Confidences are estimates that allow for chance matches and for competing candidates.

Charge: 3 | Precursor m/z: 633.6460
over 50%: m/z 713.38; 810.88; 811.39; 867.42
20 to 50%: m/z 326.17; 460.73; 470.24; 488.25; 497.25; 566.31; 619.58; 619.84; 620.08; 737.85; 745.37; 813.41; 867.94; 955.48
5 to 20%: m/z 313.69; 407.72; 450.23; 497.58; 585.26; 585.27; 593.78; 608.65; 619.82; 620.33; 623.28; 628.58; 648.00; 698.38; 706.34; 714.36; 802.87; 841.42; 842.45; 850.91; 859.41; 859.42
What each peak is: 566.31 y4, 713.38 y5 +F, 955.48 y7 +NQ, 706.34 y11(2+), 488.25 b5, 698.38 b7 +PL, 813.41 b8 +D, 593.78 b11(2+) +MNQ, 745.37 b13(2+) +FR, 810.88 b14(2+) +M, 867.42 b15(2+) +L, 470.24 b5-H2O, 585.27 b11-NH3(2+), 326.17 internal PLD, 811.39 b14(2+) 13C
Suggested sequence: KSGNTPLDMNQFRMLF [near certain]
Matched intensity: 52%
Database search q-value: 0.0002
From protein: Peroxisomal carnitine O-octanoyltransferase (Crot, Q9DC50)
Protein positions: 148-163
Stretches of unproven order: K1-T5, P6-L7, N10-Q11

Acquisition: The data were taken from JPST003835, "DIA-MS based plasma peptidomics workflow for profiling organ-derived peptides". The origin of the sample is Mus musculus. No protease step here; the peptides were measured undigested. The mass spectrometer was timsTOF HT.